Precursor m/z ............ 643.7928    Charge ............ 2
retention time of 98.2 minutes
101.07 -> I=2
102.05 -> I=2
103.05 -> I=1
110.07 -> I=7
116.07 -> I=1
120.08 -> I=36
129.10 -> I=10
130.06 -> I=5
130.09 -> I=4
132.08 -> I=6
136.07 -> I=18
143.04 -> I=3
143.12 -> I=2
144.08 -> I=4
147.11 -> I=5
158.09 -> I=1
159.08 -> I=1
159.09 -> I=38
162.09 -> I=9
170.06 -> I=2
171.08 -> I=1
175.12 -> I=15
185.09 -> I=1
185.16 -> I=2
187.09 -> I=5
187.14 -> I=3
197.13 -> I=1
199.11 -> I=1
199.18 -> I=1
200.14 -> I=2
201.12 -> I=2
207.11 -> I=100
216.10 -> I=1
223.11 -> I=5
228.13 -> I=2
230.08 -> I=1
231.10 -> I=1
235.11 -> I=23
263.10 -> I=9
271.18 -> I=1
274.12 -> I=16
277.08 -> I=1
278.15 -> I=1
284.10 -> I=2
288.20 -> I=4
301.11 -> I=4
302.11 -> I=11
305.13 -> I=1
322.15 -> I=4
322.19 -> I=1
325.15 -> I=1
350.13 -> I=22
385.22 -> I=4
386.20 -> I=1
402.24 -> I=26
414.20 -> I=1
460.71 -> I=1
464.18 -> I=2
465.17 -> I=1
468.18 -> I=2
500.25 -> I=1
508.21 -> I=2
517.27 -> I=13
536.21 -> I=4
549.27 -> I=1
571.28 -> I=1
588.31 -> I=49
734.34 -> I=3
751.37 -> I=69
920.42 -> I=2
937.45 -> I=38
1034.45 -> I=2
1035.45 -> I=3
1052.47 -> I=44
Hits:
1. SFDWYADNIR (almost certain)
Mods: none
Chemical formula: C59H79N15O18
Theoretical neutral mass: 1285.5728 Da
Share of listed intensity explained: 85%
Residues whose order the peaks leave open: S1-F2
Annotated peaks:
imm F	120.08
imm Y	136.07
y1-NH3	158.09
imm W	159.09
y1	175.12
NI-CO internal	200.14
a2	207.11
NI internal	228.13
DN internal	230.08
b2	235.11
FD internal	263.10
y2-NH3	271.18
DW-CO internal	274.12
y2	288.20
ADN internal	301.11
DW internal	302.11
b3	350.13
y3-NH3	385.22
y3	402.24
ADNI internal	414.20
y7-NH3(2+)	460.71
YADN internal	464.18
DWY internal	465.17
y4-NH3	500.25
a4	508.21
y4	517.27
b4	536.21
y5-NH3	571.28
y5	588.31
y6-NH3	734.34
y6	751.37
y7-NH3	920.42
y7	937.45
y8-H2O	1034.45
y8-NH3	1035.45
y8	1052.47

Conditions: Sample source (organism): Mytilus edulis. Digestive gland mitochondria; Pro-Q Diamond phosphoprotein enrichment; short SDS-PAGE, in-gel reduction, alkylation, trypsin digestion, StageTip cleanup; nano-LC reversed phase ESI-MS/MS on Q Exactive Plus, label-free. The sample: material: digestive gland mitochondria; extract: phosphoprotein enrichment; treatment: normoxic control. The proteins were cleaved with trypsin.